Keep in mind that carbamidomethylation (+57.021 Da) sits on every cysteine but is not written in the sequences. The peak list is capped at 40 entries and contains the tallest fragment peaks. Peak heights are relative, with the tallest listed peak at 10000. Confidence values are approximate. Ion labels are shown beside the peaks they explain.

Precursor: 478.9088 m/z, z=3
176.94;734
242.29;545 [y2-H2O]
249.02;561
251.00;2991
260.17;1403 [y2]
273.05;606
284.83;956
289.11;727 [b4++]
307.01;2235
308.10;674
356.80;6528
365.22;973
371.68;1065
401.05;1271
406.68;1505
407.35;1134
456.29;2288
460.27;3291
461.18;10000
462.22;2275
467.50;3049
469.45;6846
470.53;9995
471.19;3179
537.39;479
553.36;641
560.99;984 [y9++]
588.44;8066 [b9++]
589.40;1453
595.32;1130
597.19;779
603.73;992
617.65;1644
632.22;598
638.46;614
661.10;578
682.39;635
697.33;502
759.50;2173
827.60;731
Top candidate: WKM[Oxidation]DQPEMILK
Assignment confidence: leaning
Also possible: WKMDQPEM[Oxidation]ILK (doubtful)
Neutral mass: 1433.705 Da

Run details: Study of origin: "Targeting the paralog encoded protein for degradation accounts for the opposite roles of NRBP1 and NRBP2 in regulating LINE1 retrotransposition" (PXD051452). Species sampled: Homo sapiens. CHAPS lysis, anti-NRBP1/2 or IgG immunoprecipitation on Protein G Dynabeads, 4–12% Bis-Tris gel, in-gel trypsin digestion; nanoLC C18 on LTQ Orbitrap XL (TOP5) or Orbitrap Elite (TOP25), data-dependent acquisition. Proteolytic enzyme: trypsin. The fragment scans are low resolution (about ±0.5 m/z).